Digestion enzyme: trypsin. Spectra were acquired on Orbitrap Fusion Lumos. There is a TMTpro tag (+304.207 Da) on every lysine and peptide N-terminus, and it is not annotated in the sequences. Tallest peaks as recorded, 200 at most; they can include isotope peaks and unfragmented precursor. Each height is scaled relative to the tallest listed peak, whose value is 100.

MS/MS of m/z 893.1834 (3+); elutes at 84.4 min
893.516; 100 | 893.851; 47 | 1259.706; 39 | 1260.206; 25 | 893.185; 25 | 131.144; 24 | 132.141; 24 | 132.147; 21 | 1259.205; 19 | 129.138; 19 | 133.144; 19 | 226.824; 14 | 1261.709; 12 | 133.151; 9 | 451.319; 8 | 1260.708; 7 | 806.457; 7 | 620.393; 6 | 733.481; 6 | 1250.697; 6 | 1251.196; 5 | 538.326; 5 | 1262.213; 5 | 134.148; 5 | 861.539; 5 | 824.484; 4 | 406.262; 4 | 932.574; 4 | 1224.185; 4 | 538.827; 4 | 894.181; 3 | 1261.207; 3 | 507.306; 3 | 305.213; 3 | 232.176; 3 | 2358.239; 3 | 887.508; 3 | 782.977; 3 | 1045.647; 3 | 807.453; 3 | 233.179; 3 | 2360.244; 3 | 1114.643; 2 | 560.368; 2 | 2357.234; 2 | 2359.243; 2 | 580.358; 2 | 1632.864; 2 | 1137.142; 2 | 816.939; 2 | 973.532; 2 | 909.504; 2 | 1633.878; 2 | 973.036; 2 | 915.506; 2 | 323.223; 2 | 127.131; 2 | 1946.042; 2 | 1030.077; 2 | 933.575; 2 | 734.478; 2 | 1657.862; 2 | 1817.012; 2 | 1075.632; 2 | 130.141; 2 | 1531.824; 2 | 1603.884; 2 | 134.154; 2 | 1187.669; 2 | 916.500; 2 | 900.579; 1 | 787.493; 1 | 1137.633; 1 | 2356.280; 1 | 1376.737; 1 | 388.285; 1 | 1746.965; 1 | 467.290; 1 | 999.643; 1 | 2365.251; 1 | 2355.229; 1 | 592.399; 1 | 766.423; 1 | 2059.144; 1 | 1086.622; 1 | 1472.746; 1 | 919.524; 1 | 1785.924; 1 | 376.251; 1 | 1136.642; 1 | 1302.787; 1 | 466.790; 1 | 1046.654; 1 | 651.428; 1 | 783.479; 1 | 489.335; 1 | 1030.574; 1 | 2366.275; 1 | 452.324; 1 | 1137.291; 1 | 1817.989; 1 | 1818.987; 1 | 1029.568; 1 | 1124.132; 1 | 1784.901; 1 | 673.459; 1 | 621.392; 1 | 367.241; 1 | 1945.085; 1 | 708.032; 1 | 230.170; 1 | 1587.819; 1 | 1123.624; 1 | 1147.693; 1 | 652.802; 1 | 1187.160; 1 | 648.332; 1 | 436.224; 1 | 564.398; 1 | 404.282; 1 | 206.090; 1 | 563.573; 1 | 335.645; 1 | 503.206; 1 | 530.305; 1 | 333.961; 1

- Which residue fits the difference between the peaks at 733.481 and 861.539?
  Observed 128.058, residue mass 128.059, matched to glutamine (Q).

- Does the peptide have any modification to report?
  No, nothing to report.

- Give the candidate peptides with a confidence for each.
  TTLLQAITGVNADRLPEEK
Confidence: 99%

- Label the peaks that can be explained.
  127.131 reporter ion | 129.138 reporter ion | 130.141 reporter ion | 131.144 reporter ion | 132.141 reporter ion | 132.147 reporter ion | 133.144 reporter ion | 133.151 reporter ion | 134.148 reporter ion | 134.154 reporter ion | 305.213 whole tag | 406.262 b1 | 451.319 y1 | 452.324 y1 M+1 | 507.306 b2 | 538.326 y6^2 | 538.827 y6^2 M+1 | 580.358 y2 | 592.399 a3 | 620.393 b3 | 621.392 b3 M+1 | 733.481 b4 | 734.478 b4 M+1 | 766.423 y11^2 | 806.457 y4 | 807.453 y4 M+1 | 816.939 y12^2 | 861.539 b5 | 887.508 parent-NH3^3 | 893.185 parent^3 | 919.524 y5 | 932.574 b6 | 933.575 b6 M+1 | 973.036 y15^2 | 973.532 y15^2 M+1 | 1029.568 y16^2 | 1030.077 y16^2 M+1 | 1030.574 y16^2 M+2 | 1045.647 b7 | 1046.654 b7 M+1 | 1075.632 y6 | 1136.642 y18^2 | 1137.142 y18^2 M+1 | 1261.709 y8 | 1302.787 b10 | 1531.824 y11 | 1632.864 y12 | 1633.878 y12 M+1 | 1817.012 y14 | 1945.085 y15

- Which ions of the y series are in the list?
  y1, y2, y4, y5, y6, y8, y11, y12, y14, y15, y16 and y18.

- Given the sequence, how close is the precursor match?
  The calculated m/z equals 893.1842; accordingly, the error equals -0.9 ppm.

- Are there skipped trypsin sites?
  n = 1; after R14.

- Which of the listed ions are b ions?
  b1, b2, b3, b4, b5, b6, b7 and b10.